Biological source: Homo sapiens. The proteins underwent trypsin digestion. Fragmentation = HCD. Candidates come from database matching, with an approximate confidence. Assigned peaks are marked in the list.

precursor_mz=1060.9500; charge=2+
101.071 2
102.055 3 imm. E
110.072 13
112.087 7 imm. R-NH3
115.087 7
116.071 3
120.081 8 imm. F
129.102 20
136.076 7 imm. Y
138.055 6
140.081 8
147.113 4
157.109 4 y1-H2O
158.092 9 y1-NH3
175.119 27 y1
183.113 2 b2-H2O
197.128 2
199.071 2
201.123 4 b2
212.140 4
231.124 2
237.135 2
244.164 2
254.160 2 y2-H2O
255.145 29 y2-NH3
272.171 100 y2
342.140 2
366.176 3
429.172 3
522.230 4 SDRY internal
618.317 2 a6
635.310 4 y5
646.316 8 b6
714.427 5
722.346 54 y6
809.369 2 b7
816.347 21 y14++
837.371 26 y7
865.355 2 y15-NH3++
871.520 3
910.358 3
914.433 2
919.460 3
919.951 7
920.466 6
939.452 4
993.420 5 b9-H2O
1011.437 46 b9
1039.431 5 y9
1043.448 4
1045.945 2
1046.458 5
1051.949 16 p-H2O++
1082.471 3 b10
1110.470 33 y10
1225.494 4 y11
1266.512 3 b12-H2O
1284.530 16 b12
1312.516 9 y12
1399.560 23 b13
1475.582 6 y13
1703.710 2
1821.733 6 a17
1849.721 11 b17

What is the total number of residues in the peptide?
Residues: 19.

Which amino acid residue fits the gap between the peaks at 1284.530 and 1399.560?
The separation is 115.030, consistent with aspartate (D) at residue mass 115.027.

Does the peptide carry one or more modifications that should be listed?
Negative.

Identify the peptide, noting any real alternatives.
LSSSDRYSDASDDSFSEPR (99%)

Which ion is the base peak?
m/z 272.171 corresponds to y2, i.e. the last 2 residues (PR), charge 1+.